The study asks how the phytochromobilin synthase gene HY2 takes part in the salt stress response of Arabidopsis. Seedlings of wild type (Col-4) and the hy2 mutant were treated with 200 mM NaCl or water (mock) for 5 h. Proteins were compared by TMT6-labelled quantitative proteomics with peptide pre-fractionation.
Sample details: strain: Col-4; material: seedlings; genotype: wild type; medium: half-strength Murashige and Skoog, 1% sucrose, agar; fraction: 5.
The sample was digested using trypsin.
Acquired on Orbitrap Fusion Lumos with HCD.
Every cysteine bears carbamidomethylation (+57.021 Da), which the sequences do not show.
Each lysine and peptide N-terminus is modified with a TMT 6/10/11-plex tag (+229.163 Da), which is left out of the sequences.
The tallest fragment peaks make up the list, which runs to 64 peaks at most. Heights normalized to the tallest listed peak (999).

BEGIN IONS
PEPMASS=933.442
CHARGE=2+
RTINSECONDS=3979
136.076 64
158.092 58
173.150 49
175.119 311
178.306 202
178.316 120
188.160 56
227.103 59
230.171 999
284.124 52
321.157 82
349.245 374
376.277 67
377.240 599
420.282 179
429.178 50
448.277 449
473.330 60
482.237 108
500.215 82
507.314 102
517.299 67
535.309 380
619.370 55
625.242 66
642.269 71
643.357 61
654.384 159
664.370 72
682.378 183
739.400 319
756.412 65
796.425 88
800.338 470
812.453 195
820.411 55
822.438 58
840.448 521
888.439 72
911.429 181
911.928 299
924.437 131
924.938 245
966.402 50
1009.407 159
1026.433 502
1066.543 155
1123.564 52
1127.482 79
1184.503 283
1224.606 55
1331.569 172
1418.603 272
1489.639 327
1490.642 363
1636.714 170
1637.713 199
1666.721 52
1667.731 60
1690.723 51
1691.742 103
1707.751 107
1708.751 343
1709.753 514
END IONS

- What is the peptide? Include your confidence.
  FASFGTPEGTCGSYR 99%

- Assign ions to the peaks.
  136.08 → immonium Y
158.09 → y_1-NH3
175.12 → y_1
227.10 → int(PE)
230.17 → intact tag
284.12 → int(PEG)
321.16 → y_2-NH3
349.25 → a_1
377.24 → b_1
420.28 → a_2
448.28 → b_2
482.24 → y_4
507.31 → a_3
517.30 → b_3-H2O
535.31 → b_3
625.24 → y_5-NH3
642.27 → y_5
654.38 → a_4
664.37 → b_4-H2O
682.38 → b_4
739.40 → b_5
800.34 → y_7
812.45 → a_6
822.44 → b_6-H2O
840.45 → b_6
924.44 → p-H2O++
924.94 → p-H2O++ iso1
1009.41 → y_9-NH3
1026.43 → y_9
1066.54 → b_8
1123.56 → b_9
1127.48 → y_10
1184.50 → y_11
1224.61 → b_10
1331.57 → y_12
1418.60 → y_13
1489.64 → y_14
1490.64 → y_14 iso1

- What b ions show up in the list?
  b1, b2, b3, b4, b5, b6, b8, b9 and b10.

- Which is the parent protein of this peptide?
  Beta-galactosidase 1 (BGAL1, Q9SCW1), residues 782 to 796; the same sequence is also encoded elsewhere (other genes: 4).

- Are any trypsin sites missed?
  No.